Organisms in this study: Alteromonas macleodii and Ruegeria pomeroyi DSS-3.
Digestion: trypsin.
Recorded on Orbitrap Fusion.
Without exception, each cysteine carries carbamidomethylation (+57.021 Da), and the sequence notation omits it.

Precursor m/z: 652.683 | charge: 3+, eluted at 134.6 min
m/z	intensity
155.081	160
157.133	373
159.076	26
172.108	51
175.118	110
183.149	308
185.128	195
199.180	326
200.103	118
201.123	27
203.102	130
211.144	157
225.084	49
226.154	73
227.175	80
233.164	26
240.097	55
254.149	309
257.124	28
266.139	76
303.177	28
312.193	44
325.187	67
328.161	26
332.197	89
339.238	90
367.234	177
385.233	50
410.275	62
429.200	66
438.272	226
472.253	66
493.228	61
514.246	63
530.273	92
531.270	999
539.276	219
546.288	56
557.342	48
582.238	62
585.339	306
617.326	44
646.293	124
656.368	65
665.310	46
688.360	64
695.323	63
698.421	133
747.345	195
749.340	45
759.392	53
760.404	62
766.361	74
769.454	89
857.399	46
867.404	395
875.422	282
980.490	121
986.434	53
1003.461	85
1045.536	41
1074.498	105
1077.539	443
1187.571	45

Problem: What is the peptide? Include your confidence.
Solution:
1) ALPGVIAFIAQQTDPMQR: near certain, 99%

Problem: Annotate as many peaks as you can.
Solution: a2 = 157.13; y1 = 175.12; b2 = 185.13; int. PGV = 254.15; y4(2+) = 266.14; y2 = 303.18; int. AQQ = 328.16; int. IAF = 332.20; int. LPGV = 367.23; a5 = 410.28; y7-H2O(2+) = 429.20; b5 = 438.27; y8-H2O(2+) = 493.23; y4-NH3 = 514.25; y4 = 531.27; int. PGVIAF = 585.34; y5 = 646.29; y6 = 747.35; b8 = 769.45; y7-H2O = 857.40; y8-NH3 = 986.43; y8 = 1003.46; y9 = 1074.50

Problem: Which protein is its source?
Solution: Orc1-like AAA ATPase domain-containing protein (SPOA0203, Q5LL26, Ruegeria pomeroyi), residues 847 to 864.

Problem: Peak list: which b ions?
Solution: b2, b5 and b8.

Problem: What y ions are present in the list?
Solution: y1, y2, y4, y5, y6, y8 and y9.

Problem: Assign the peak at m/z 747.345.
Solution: What appears at m/z 747.345 is y6, namely the last 6 residues (TDPMQR), charge 1+.